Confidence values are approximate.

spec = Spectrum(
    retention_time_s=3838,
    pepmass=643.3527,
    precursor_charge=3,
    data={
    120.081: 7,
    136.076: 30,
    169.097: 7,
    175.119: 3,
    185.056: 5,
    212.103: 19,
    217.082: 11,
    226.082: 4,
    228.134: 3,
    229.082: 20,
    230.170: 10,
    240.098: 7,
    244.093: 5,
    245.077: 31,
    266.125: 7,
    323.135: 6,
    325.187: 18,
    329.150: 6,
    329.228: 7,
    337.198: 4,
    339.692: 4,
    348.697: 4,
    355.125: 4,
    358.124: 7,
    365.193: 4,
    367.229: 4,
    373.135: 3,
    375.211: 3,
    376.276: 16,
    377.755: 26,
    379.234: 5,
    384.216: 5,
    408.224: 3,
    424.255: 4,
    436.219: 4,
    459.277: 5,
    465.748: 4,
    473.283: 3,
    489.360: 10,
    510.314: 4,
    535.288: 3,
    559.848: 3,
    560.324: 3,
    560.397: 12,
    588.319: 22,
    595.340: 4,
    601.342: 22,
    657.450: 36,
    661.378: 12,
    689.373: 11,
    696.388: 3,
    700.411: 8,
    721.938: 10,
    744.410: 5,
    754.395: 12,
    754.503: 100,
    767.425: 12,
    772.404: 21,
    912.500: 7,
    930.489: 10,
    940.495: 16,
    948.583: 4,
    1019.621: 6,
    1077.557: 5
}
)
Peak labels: y1 +K[TMT6plex] at 376.276, y2 +L at 489.360, y3 +A at 560.397, y4 +P at 657.450, y4^2 at 329.228, y5 +P at 754.503, y5^2 at 377.755, y7 +GH at 948.583, y8 +A at 1019.621, y8^2 at 510.314, y9^2 +V at 559.848, y12^2 +PNL at 721.938, b2 +[Acetyl]-AD at 229.082, b3 +E at 358.124, int VAG at 228.134, int AGH at 266.125, int PNL at 325.187, int DEQ-H2O at 355.125, int VAGH at 365.193, int DEQ at 373.135, int PPAL at 379.234, int PNLV at 424.255, tag ion at 230.170
Rank 1: [Acetyl]-ADEQPNLVAGHPPALK[TMT6plex]
Confidence in the match: 0.99
PTMs: acetylation on the N-terminus and a TMT 6/10/11-plex tag on K16
Elemental formula: C83[13C]4H139N22[15N]O26
Precursor error: -0.2 ppm
Matched intensity: 47%
Protein: GEO09647p1 (BcDNA:RH17411, Q7JRC0)
Position in protein: 2-17

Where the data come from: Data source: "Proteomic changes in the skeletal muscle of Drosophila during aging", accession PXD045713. Taxonomy: Drosophila melanogaster. Sample details: run type: fraction series; strain: w1118; material: thorax (skeletal muscle), male; mixed conditions: age 1 week and 8 weeks; fraction: 8. For digestion, trypsin was used. Mass spectrometer: Orbitrap Fusion. Fragmentation method: HCD.